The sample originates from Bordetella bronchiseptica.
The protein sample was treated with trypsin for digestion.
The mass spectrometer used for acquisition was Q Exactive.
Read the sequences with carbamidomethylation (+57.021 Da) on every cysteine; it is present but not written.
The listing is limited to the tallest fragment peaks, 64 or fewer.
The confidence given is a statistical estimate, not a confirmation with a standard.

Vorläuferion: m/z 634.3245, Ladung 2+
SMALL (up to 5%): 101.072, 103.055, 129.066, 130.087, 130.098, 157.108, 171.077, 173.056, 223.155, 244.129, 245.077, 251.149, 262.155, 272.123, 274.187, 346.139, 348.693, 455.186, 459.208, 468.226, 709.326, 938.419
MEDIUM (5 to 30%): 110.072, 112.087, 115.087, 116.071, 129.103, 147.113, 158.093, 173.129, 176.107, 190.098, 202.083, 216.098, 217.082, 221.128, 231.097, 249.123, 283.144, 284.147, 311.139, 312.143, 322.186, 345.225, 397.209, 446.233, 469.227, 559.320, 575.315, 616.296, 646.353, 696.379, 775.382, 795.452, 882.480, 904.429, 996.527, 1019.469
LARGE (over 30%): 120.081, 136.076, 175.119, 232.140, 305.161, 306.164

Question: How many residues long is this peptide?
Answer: Residues: 12.

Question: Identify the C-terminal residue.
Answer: The residue is arginine (R).

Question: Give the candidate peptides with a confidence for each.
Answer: N[+0.9840]GVNSVHIVDGR (98%)

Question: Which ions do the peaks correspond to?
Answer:
110.072	immonium H
112.087	immonium R-NH3
157.108	y1-H2O
158.093	y1-NH3
173.056	b2
175.119	y1
232.140	y2
244.129	a3
272.123	b3
348.693	y6++
446.233	y4
455.186	b5-H2O
559.320	y5
696.379	y6
709.326	b7
795.452	y7
882.480	y8
996.527	y9

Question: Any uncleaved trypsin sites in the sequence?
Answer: The peptide contains none.

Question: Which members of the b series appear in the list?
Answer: b2, b3 and b7.

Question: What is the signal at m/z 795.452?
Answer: Peak at m/z 795.452, assigned y7: the last 7 residues (VHIVDGR), charge 1+.

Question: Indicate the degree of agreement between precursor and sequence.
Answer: Error +2.2 ppm vs. calculated m/z 634.3231.